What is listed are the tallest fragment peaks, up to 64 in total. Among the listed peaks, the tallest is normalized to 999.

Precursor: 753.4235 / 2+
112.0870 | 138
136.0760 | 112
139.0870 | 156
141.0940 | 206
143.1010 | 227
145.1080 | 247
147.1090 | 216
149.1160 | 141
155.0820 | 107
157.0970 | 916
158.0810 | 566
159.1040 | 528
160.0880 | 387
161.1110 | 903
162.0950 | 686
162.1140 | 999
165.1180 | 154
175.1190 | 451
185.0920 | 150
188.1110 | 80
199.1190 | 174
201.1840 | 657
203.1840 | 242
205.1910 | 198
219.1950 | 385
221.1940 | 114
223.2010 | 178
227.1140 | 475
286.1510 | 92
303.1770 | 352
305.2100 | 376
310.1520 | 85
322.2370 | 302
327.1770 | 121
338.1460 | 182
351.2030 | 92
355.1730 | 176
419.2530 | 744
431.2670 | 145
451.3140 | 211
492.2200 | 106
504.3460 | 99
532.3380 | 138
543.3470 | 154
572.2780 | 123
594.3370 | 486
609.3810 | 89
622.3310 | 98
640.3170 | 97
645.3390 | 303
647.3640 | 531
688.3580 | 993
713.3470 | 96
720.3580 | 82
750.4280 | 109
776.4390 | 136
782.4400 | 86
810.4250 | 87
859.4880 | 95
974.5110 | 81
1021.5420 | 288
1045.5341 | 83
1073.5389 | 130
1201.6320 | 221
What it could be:
1. (itraq8)-NIDYSGTK(itraq8)	0.70
2. something else	0.30
Precursor neutral mass: 1504.832 Da
Fragment annotation: b(1) 419.25, b(3) 647.36, tag ion 305.21, y(1) 451.31, b(2) 532.34, Y immonium 136.08, a(2) 504.35, y(5) 859.49, y(3) 609.38, b(4) 810.43, y(6) 974.51

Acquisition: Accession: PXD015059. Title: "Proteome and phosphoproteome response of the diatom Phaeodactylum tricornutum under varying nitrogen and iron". Organism of origin: Phaeodactylum tricornutum. Enzymatic digestion was performed using trypsin. The instrument in this experiment was LTQ Orbitrap Velos.